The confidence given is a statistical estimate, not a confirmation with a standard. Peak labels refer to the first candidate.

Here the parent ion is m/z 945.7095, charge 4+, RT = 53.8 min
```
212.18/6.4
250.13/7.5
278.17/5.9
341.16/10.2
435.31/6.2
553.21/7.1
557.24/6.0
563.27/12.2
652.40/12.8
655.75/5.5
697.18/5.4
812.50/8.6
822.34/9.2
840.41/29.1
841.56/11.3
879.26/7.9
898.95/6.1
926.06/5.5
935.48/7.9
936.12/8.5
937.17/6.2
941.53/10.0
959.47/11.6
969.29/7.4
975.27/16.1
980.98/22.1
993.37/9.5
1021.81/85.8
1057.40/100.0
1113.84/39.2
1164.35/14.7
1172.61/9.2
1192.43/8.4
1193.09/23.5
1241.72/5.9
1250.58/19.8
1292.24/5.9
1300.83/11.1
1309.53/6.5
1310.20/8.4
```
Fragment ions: y3 (435.31); y6 (812.50); y7 (959.47); y9 (1172.61); y10 (1309.53); y15++ (935.48); y16++ (993.37); y17++ (1021.81); y18++ (1057.40); y19++ (1113.84); y20++ (1164.35); y21++ (1193.09); y22++ (1250.58); y23++ (1300.83); y26+++ (980.98); b2 (278.17); b4 (553.21); b5 (652.40); b7 (840.41); a2 (250.13); b7-H2O or y13++ (822.34); b7 isotope (841.56)
Peptide: NYKFVGMPNETDGTLAGDLNYGLHNVFFTELFR [99%]
Modified residues: none; Formula: C173H251N43O51S; Error: -0.0 ppm; Backbone bonds with an ion: 18 of 32; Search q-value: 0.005; From protein: Probable NADH dehydrogenase [ubiquinone] iron-sulfur protein 8, mitochondrial (ndus-8, Q22619); Position in protein: 36-68; Protein's organism: Caenorhabditis elegans; Neutral mass: 3778.809 Da; Stretches of unproven order: N1-Y2, K3-F4, G6-M7, P8-E10, L19-L23, N25-V26, F28-E30, L31-R33

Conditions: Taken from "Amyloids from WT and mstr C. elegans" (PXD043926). The sample was prepared from Caenorhabditis elegans. Young adult worms homogenized in NP-40 lysis buffer, Benzonase-treated; insoluble pellet washed, amyloids recovered in water washes and salted out with 200 mM NaCl; trypsin and chymotrypsin digestion; Orbitrap Fusion Lumos LC-MS/MS. The sample: strain: N2; genotype: wild type; material: whole worms; time: young adult; extract: amyloid enrichment (water-recovered, NaCl-precipitated insoluble fraction). The digest was prepared with trypsin. Fragmentation by HCD; spectra measured on Orbitrap Fusion Lumos. Fragment tolerance: 0.5 m/z.